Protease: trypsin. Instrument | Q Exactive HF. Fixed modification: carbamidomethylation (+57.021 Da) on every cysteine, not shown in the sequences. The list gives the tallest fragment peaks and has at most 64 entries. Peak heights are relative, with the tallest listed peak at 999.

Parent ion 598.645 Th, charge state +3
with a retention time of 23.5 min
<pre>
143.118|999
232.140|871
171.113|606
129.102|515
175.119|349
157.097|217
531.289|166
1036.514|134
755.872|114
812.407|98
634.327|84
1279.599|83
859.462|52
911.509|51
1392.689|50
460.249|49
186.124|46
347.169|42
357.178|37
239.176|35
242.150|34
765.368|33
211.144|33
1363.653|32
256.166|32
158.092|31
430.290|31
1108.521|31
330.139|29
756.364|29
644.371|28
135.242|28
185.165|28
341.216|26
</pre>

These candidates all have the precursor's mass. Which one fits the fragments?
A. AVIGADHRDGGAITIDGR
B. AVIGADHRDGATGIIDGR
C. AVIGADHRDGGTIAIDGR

Answer: C, AVIGADHRDGGTIAIDGR. b and y ions that find a matching peak: 10 for A, 10 for B and 12 for C.

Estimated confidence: 0.99
Matched peaks: 143.118 a2, 158.092 y1-NH3, 171.113 b2, 175.119 y1, 232.140 y2, 242.150 int(IGA), 330.139 y3-NH3, 341.216 b4, 347.169 y3, 357.178 int(IGAD), 460.249 y4, 531.289 y5, 634.327 y12(2+), 644.371 y6, 755.872 y15(2+), 812.407 y16(2+), 859.462 y9